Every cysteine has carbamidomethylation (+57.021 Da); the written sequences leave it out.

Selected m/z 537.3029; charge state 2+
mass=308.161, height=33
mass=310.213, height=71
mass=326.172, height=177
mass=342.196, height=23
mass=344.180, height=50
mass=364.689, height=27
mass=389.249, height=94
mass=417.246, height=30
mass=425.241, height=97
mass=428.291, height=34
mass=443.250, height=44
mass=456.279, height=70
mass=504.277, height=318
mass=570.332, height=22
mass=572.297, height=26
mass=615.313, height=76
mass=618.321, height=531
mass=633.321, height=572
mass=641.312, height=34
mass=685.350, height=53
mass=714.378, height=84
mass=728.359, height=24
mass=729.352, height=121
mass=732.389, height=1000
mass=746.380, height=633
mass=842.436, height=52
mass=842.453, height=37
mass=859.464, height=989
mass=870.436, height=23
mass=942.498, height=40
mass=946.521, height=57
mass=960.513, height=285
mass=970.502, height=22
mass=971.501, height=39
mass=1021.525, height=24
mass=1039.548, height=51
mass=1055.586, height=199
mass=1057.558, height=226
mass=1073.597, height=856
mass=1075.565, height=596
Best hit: LTLQNDK[hydroxyisobutyryl]R
Certainty: good
Molecular formula: C45H80N14O16
Calculated monoisotopic mass: 1072.5877 Da
Error: +3.3 ppm
Source protein: Phospholipid scramblase 2 (Plscr2, Q9DCW2)
Observed mass: 1072.591 Da
Order not shown by the fragments: K7-R8
Annotated peaks:
y6+ 859.464
precursor+ 1073.597
y5+ 746.380
y4+ 618.321
y3+ 504.277
y7+ 960.513
y5-NH3+ 729.352
y2+ 389.249
b3-H2O+ 310.213
b4+ 456.279
b6+ 685.350
y6-NH3+ 842.436
y7-H2O+ 942.498
y5-H2O++ 364.689
y5-H2O+ 728.359
b5+ 570.332

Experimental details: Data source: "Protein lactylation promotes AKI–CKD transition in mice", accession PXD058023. The sample analysed here came from Mus musculus. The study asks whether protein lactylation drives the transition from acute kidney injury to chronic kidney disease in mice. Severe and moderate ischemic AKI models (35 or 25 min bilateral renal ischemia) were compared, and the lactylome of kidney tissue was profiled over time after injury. Recorded for this sample: material: kidney. Proteins were proteolysed with trypsin. Tandem mass spectra were obtained on timsTOF Pro. Processing: isotope clusters collapsed and converted to charge 1; other peaks left as measured.